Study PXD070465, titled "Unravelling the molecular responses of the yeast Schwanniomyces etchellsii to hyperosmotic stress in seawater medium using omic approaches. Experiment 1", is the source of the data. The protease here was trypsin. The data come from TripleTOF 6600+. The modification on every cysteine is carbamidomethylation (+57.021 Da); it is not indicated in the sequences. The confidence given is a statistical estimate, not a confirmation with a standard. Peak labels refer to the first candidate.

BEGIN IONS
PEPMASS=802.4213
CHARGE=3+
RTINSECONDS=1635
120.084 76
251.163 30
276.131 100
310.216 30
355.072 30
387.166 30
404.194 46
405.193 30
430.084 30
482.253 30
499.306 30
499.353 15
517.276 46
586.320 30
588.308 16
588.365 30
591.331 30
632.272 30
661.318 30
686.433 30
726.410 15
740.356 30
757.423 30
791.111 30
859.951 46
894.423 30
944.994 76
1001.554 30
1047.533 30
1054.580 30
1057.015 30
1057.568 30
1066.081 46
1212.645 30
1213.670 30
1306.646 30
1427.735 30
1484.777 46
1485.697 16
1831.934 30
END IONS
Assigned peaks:
y5	588.37
y9	1054.58
y11	1212.65
y14	1427.74
y15	1484.78
y18	1831.93
y19(2+)	944.99
b2	276.13
b3	404.19
b4	517.28
b3-17	387.17
What it could be:
  FQQLGLSFGGTGGTDTLHQIVTK, 90%
Modifications: none; Molecular formula: C107H169N29O34; Precursor mass error: +1.4 ppm; Matched intensity: 36%; Bond coverage: 9 of 22; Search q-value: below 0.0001; Neutral mass: 2404.242 Da; Residues the ladder does not order: F1-Q2, L6-F8, G10-G12, G13-T14, D15-H18, Q19-K23